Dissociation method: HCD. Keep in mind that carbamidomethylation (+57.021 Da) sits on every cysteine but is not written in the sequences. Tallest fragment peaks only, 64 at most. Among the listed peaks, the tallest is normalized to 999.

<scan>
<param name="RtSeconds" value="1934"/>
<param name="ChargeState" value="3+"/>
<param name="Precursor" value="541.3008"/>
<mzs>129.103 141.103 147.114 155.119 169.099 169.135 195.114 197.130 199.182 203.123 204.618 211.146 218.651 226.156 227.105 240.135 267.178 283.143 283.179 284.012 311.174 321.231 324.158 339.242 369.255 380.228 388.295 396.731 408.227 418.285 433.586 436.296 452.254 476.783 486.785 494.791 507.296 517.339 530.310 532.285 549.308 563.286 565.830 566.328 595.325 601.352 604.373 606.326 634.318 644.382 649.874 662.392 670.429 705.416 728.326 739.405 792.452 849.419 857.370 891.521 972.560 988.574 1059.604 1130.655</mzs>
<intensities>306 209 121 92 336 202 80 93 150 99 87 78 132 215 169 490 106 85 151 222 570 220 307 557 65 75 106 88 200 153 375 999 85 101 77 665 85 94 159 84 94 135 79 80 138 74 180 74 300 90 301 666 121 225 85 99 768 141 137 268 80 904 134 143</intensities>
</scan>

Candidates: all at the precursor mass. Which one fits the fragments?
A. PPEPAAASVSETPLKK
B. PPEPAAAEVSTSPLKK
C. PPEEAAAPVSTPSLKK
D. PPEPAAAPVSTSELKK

PPEPAAAPVSTSELKK, candidate D. Looking at matched b and y ions, we get 14 for A, 14 for B, 5 for C and 20 for D.

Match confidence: 99%
Assignments: 129.103 -> y1-18 | 147.114 -> y1 | 195.114 -> b2 | 240.135 -> int(PAA) | 311.174 -> int(PAAA) | 324.158 -> b3 | 388.295 -> y3 | 396.731 -> y7(2+) | 408.227 -> int(PAAAP) | 433.586 -> y13(3+) | 494.791 -> y9(2+) | 507.296 -> int(PAAAPV) | 517.339 -> y4 | 530.310 -> y10(2+) | 563.286 -> b6 | 565.830 -> y11(2+) | 566.328 -> y11(2+) M+1 | 601.352 -> y12(2+) | 604.373 -> y5 | 606.326 -> a7 | 634.318 -> b7 | 649.874 -> y13(2+) | 705.416 -> y6 | 792.452 -> y7 | 891.521 -> y8 | 988.574 -> y9 | 1059.604 -> y10 | 1130.655 -> y11